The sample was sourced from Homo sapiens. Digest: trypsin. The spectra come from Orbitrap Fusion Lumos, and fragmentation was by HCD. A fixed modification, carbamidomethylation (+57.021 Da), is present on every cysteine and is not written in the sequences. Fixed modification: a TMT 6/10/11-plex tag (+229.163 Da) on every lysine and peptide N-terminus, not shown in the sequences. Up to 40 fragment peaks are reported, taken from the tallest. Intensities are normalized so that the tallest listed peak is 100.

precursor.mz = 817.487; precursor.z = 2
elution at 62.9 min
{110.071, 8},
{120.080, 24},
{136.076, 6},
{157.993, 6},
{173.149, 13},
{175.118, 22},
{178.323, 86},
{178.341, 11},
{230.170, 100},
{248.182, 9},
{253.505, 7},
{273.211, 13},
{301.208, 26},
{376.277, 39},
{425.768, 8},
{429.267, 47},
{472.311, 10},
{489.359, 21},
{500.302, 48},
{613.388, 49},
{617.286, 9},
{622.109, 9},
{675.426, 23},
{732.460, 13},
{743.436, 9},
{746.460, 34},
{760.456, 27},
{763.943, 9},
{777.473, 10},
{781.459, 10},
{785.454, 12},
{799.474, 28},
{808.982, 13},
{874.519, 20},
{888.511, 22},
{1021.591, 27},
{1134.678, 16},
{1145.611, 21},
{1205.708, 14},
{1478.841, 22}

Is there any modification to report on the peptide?
No.

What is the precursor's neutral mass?
From (m/z − 1.00728) × 2 we get 1632.959 Da.

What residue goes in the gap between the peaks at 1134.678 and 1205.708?
For a gap of 71.030, the match is alanine (A), with residue mass 71.037.

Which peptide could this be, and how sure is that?
AQALFQAGELK 99%

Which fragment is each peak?
- 120.080: imm(F)
- 230.170: whole tag
- 273.211: a1
- 301.208: b1
- 376.277: y1
- 429.267: b2
- 472.311: a3
- 489.359: y2
- 500.302: b3
- 613.388: b4
- 675.426: y4
- 732.460: a5
- 743.436: b5-NH3
- 746.460: y5
- 760.456: b5
- 808.982: precursor-NH3(2+)
- 874.519: y6
- 888.511: b6
- 1021.591: y7
- 1134.678: y8
- 1145.611: b9
- 1205.708: y9

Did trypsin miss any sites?
Zero missed sites.

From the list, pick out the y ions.
y1, y2, y4, y5, y6, y7, y8 and y9.